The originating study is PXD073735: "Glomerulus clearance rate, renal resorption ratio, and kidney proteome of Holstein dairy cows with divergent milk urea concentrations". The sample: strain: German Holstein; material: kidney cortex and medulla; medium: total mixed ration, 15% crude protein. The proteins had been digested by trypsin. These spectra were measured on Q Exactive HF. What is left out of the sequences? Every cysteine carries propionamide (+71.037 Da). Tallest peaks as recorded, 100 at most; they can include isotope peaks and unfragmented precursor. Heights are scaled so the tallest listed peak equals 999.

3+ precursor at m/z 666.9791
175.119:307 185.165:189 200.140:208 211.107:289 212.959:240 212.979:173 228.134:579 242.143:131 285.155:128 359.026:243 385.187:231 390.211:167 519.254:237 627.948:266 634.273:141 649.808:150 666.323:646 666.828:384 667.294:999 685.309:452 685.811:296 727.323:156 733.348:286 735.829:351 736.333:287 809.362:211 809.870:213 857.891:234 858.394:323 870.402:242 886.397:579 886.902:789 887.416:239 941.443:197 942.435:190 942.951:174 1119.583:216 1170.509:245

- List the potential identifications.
  VQGPFTAQNDAHVDESQR
Chance of being right: 0.99

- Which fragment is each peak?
  y1 at 175.119, y3 at 390.211, y4 at 519.254, y5 at 634.273, y6 at 733.348, y7 at 870.402, y8 at 941.443, y10 at 1170.509, y12^2 at 685.309, y13^2 at 735.829, y14^2 at 809.362, y15^2 at 857.891, y16^2 at 886.397, b2 at 228.134, b3 at 285.155, y13-NH3^2 at 727.323, b2-NH3 at 211.107, a2 at 200.140, y12^2+i at 685.811, y13^2+i at 736.333, y14^2+i at 809.870, y15^2+i at 858.394, y16^2+i at 886.902

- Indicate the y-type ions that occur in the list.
  y1, y3, y4, y5, y6, y7, y8, y10, y12, y13, y14, y15 and y16.